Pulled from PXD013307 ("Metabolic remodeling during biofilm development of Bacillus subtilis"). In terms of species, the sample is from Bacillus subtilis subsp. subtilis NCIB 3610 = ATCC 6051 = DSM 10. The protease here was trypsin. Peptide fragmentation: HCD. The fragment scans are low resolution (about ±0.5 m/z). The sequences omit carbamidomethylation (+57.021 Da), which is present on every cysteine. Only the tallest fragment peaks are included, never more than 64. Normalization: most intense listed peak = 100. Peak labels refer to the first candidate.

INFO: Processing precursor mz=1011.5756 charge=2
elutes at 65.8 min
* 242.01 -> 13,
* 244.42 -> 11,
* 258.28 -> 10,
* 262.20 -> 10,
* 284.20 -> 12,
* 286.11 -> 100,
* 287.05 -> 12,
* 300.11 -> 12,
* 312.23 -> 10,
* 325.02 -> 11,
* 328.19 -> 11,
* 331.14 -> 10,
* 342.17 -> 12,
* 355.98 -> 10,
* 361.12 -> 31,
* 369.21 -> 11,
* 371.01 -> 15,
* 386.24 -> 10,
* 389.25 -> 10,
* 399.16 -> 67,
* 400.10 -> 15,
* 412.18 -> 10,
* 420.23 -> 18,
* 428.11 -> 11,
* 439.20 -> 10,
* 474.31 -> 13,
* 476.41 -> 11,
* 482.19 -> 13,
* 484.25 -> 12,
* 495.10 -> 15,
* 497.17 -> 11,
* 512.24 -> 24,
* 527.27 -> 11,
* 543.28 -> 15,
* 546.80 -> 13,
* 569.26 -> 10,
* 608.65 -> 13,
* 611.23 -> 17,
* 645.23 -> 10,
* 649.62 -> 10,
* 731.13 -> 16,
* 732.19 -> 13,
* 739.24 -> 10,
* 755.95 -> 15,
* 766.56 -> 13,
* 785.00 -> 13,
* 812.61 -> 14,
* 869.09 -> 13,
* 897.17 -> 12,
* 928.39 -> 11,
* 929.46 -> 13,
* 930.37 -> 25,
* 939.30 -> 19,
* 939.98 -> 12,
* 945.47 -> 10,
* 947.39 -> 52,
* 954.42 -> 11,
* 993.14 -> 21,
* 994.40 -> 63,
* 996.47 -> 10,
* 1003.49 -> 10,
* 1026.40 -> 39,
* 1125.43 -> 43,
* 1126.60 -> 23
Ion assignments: 262.20 (y2); 361.12 (y3); 474.31 (y4); 611.23 (y5); 739.24 (y6); 939.30 (y8); 1026.40 (y9); 1125.43 (y10); 755.95 (y14^2); 812.61 (y15^2); 869.09 (y16^2); 286.11 (b3); 399.16 (b4); 512.24 (b5); 569.26 (b6); 996.47 (b10); 484.25 (a5); 400.10 (b4 13C); 1126.60 (y10 13C)
Hits:
* DAVLIGSQIVSSLQHIVSR (99%)
PTMs: none; Chemical formula: C88H152N26O28; Theoretical neutral mass: 2021.1269 Da; Bonds covered: 12 of 18; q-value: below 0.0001; Taxon: Bacillus subtilis; Precursor neutral mass: 2021.137 Da; Order taken from the database: D1-V3, S7-I9, S12-L13, S18-R19